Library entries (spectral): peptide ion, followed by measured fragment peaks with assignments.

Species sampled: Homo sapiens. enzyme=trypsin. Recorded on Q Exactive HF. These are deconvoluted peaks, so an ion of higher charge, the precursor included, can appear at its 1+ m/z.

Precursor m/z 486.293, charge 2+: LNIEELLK
145.859	5	?
147.112	48	y1
155.118	6	?
158.092	5	?
169.097	6	?
175.118	19	?
183.113	72	?
187.144	7	?
194.081	7	?
197.127	6	?
199.180	17	int LL-CO
200.139	35	a2
201.123	11	?
211.107	46	b2-NH3
213.086	7	?
215.139	16	int IE-CO
227.174	12	int LL
228.134	100	b2
231.095	6	int EE-CO
242.185	6	y2-H2O
243.134	36	int IE
259.091	25	int EE
260.196	46	y2
296.197	27	?
304.447	15	?
324.189	6	b3-NH3
326.171	6	?
340.151	12	?
354.166	11	int IEE-H2O
356.217	6	int ELL
357.175	8	int NIE
372.176	77	int IEE
373.281	29	y3
412.724	9	?
416.348	6	?
425.238	7	?
453.229	6	b4-NH3
461.414	6	?
469.190	13	?
484.315	12	y4-H2O
502.323	45	y4
515.328	13	?
582.275	10	b5-NH3
599.301	18	b5
603.375	5	?
613.353	12	y5-H2O
628.409	19	?
631.365	79	y5
719.330	9	?
744.450	98	y6
824.409	5	?
841.463	51	y7-NH3
858.491	62	y7
968.057	5	?
How sure: very high, 99%